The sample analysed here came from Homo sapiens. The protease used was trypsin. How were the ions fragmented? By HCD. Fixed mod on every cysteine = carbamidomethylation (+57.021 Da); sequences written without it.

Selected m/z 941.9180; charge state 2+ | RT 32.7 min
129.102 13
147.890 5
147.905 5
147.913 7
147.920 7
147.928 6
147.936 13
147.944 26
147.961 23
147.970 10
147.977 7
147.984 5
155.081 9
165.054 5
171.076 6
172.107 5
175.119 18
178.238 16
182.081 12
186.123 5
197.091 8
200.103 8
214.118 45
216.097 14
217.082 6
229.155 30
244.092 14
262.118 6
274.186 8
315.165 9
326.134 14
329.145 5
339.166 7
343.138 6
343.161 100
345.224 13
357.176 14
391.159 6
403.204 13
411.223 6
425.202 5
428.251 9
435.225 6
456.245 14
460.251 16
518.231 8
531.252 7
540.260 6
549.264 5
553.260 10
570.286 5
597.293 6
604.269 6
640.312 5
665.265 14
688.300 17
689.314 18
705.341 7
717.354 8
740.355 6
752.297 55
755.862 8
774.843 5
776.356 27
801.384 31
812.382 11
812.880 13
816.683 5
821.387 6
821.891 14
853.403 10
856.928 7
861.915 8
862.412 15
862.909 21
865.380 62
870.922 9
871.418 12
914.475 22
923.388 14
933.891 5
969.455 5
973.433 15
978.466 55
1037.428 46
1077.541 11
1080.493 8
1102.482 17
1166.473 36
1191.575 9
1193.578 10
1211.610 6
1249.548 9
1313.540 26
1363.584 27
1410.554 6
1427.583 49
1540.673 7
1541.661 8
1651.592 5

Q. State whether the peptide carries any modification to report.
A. The answer is yes: oxidation on M9.

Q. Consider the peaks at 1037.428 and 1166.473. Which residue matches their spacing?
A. Delta = 129.045; match: glutamate (E) (residue mass 129.043).

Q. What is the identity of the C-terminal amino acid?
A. The residue is arginine (R).

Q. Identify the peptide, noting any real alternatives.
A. VNEINFENM[Oxidation]SNDDAVR 99%

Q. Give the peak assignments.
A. {"175.119": "y1", "186.123": "a2", "197.091": "b2-NH3", "214.118": "b2", "274.186": "y2", "315.165": "a3", "326.134": "b3-NH3", "339.166": "internal NEI-H2O", "343.161": "b3", "345.224": "y3", "357.176": "internal NEI", "391.159": "internal NFE", "428.251": "a4", "456.245": "b4", "460.251": "y4", "553.260": "b5-NH3", "570.286": "b5", "689.314": "y6", "717.354": "b6", "776.356": "y7", "923.388": "y8", "973.433": "y9-CH4SO", "1037.428": "y9", "1166.473": "y10", "1249.548": "y11-CH4SO", "1313.540": "y11", "1363.584": "y12-CH4SO", "1410.554": "y12-NH3", "1427.583": "y12", "1540.673": "y13"}

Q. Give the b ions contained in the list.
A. b2, b3, b4, b5 and b6.

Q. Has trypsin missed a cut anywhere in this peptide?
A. No site was missed.

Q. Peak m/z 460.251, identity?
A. The peak at m/z 460.251 is assigned to y4, which represents the last 4 residues (DAVR), charge 1+.

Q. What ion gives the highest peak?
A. m/z 343.161 = b3; the first 3 residues (VNE), charge 1+.